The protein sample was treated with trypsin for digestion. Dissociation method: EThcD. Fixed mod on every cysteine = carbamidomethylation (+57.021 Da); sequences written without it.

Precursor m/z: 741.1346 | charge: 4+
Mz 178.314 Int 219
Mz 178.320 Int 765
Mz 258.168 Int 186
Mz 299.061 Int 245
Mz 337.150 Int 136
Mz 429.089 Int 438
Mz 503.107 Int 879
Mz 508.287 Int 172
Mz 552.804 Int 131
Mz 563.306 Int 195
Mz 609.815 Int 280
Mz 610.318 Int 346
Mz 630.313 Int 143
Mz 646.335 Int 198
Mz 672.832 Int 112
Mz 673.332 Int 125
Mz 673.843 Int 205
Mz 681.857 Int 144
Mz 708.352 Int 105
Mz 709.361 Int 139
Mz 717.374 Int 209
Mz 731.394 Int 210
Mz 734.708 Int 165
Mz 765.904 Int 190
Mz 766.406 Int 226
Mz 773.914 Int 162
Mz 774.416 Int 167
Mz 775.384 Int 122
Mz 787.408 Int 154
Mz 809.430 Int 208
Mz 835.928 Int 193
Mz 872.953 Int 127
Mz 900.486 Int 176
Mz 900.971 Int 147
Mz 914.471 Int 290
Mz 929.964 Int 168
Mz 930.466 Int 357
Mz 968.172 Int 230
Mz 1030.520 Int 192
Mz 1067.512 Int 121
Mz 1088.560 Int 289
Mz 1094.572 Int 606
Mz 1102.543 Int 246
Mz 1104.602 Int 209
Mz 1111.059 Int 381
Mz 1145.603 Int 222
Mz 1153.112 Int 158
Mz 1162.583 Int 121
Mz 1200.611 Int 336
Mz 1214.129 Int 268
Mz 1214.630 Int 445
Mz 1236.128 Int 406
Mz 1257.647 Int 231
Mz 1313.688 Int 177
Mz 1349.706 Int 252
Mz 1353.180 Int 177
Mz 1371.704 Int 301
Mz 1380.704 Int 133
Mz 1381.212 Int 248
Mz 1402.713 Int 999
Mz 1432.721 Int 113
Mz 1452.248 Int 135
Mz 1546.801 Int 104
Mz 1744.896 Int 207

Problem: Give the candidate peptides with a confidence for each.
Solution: FGDLSHILFDQAALAAGDSLKDPAAYVR
Estimated confidence: 99%
Close rivals: none

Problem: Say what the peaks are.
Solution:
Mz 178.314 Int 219 ?
Mz 178.320 Int 765 ?
Mz 258.168 Int 186 z2
Mz 299.061 Int 245 ?
Mz 337.150 Int 136 c3
Mz 429.089 Int 438 ?
Mz 503.107 Int 879 ?
Mz 508.287 Int 172 y4
Mz 552.804 Int 131 ?
Mz 563.306 Int 195 z5
Mz 609.815 Int 280 z11²⁺
Mz 610.318 Int 346 z11²⁺ M+1
Mz 630.313 Int 143 ?
Mz 646.335 Int 198 y12²⁺
Mz 672.832 Int 112 b12²⁺
Mz 673.332 Int 125 b12²⁺ M+1
Mz 673.843 Int 205 z13²⁺
Mz 681.857 Int 144 y13²⁺
Mz 708.352 Int 105 b13²⁺
Mz 709.361 Int 139 z14²⁺
Mz 717.374 Int 209 y14²⁺
Mz 731.394 Int 210 ?
Mz 734.708 Int 165 ?
Mz 765.904 Int 190 z15²⁺
Mz 766.406 Int 226 z15²⁺ M+1
Mz 773.914 Int 162 y15²⁺
Mz 774.416 Int 167 y15²⁺ M+1
Mz 775.384 Int 122 z7
Mz 787.408 Int 154 c7
Mz 809.430 Int 208 y16²⁺
Mz 835.928 Int 193 b16²⁺
Mz 872.953 Int 127 c17²⁺
Mz 900.486 Int 176 c8
Mz 900.971 Int 147 z18²⁺
Mz 914.471 Int 290 z26³⁺
Mz 929.964 Int 168 ?
Mz 930.466 Int 357 c18²⁺
Mz 968.172 Int 230 ?
Mz 1030.520 Int 192 ?
Mz 1067.512 Int 121 ?
Mz 1088.560 Int 289 z21²⁺
Mz 1094.572 Int 606 c21²⁺
Mz 1102.543 Int 246 ?
Mz 1104.602 Int 209 z10+H
Mz 1111.059 Int 381 ?
Mz 1145.603 Int 222 ?
Mz 1153.112 Int 158 y22²⁺
Mz 1162.583 Int 121 c10
Mz 1200.611 Int 336 c23²⁺
Mz 1214.129 Int 268 ?
Mz 1214.630 Int 445 ?
Mz 1236.128 Int 406 c24²⁺
Mz 1257.647 Int 231 ?
Mz 1313.688 Int 177 z25²⁺
Mz 1349.706 Int 252 ?
Mz 1353.180 Int 177 c26²⁺
Mz 1371.704 Int 301 ?
Mz 1380.704 Int 133 ?
Mz 1381.212 Int 248 ?
Mz 1402.713 Int 999 c27²⁺
Mz 1432.721 Int 113 c13
Mz 1452.248 Int 135 ?
Mz 1546.801 Int 104 ?
Mz 1744.896 Int 207 c17

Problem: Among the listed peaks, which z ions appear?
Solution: z2, z5, z7, z11, z13, z14, z15, z18, z21, z25 and z26.

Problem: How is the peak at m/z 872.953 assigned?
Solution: The peak at m/z 872.953 comes from c17²⁺, that is, the first 17 residues (FGDLSHILFDQAALAAG), charge 2+.